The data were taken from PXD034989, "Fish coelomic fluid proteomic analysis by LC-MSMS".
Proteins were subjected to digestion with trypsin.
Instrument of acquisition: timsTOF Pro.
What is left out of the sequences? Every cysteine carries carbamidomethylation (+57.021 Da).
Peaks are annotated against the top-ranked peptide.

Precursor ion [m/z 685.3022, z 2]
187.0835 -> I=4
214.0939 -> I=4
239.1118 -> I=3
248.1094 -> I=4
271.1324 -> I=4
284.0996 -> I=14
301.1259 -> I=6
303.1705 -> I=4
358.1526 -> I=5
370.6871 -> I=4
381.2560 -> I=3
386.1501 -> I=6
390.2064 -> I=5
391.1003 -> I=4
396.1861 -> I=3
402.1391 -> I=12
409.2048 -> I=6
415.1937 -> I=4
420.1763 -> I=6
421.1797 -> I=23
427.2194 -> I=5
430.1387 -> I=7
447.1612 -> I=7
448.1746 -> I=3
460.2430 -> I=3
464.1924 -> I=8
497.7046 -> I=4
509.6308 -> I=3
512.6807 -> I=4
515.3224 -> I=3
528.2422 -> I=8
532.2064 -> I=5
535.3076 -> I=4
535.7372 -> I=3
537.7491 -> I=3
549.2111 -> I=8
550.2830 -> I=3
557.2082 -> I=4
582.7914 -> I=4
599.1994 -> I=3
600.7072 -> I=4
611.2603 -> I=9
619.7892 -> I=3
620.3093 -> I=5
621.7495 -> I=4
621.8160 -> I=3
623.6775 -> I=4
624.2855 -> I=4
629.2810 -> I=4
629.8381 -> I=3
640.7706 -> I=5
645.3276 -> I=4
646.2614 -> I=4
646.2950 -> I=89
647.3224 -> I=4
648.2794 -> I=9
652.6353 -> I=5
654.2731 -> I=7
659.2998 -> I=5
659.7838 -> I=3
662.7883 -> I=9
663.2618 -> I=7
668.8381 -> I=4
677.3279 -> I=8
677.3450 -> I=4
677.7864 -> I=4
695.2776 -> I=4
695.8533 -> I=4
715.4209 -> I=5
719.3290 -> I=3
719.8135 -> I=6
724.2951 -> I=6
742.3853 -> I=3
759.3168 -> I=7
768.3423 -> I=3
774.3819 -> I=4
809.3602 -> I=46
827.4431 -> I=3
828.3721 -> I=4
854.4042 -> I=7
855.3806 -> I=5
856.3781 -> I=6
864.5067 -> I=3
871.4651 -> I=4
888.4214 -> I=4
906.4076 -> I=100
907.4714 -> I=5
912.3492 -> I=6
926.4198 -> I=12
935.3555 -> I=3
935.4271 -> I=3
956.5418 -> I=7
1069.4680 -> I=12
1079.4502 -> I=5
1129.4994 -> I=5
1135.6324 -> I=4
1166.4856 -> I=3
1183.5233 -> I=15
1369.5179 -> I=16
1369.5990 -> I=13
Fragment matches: b2-NH3 (284.0996), b2 (301.1259), internal PQC (386.1501), y4 (421.1797), b3-NH3 (447.1612), b3 (464.1924), y5-NH3 (532.2064), internal YPQC (549.2111), y6-NH3 (629.2810), internal PYPQC (646.2614), y6 (646.2950), b5 (724.2951), y7 (809.3602), y8 (906.4076), y9 (1069.4680), b9 (1166.4856), y10 (1183.5233), parent (1369.5990)
Peptide candidates:
1) WNYPYPQCGGK (99%)
Calculated mass: 1368.5921 Da
Precursor mass error: -1.6 ppm
Intensity explained: 48%
Bonds covered: 7 of 10
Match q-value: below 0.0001
Neutral mass: 1368.590 Da
Order taken from the database: P6-Q7, C8-G9, G10-K11